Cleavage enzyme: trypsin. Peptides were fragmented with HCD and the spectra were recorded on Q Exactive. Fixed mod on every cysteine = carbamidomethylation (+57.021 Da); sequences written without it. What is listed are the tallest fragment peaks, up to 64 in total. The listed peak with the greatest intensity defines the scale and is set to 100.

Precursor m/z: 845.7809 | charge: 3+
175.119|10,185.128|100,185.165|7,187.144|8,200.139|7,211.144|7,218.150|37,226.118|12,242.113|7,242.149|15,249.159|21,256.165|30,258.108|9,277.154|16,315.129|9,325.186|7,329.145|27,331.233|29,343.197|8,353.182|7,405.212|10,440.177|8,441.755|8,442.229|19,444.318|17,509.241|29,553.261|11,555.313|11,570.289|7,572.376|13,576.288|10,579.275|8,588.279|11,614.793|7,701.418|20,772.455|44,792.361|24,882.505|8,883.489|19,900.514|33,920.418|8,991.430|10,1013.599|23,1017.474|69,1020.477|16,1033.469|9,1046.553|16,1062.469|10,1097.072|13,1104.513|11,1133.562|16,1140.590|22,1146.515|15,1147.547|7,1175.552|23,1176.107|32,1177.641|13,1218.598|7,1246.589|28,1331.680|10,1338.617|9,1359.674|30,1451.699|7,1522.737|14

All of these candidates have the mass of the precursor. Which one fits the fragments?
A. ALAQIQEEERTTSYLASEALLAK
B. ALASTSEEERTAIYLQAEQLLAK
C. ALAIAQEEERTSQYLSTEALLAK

B. Counting the matched b and y ions gives 7 for A, 20 for B and 7 for C.

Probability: 0.99
What each peak is: 185.128 b2; 772.455 y7; 218.150 y2; 900.514 y8; 1176.107 y21^2+; 1359.674 b13; 256.165 b3; 331.233 y3; 1246.589 b12; 329.145 int QAE; 1013.599 y9; 1175.552 b11; 1140.590 y20^2+; 249.159 int IY-CO; 701.418 y6; 883.489 y8-NH3; 442.229 int LQAE; 444.318 y4; 277.154 int IY; 1046.553 y18^2+; 242.149 int LQ; 1522.737 b14; 572.376 y5; 1097.072 y19^2+; 588.279 b11^2+; 405.212 int YLQ; 1331.680 a13; 258.108 int EQ; 343.197 b4; 579.275 b11-H2O^2+; 441.755 y8-H2O^2+; 882.505 y8-H2O; 614.793 b12-H2O^2+; 200.139 y2-H2O; 325.186 b4-H2O; 1218.598 a12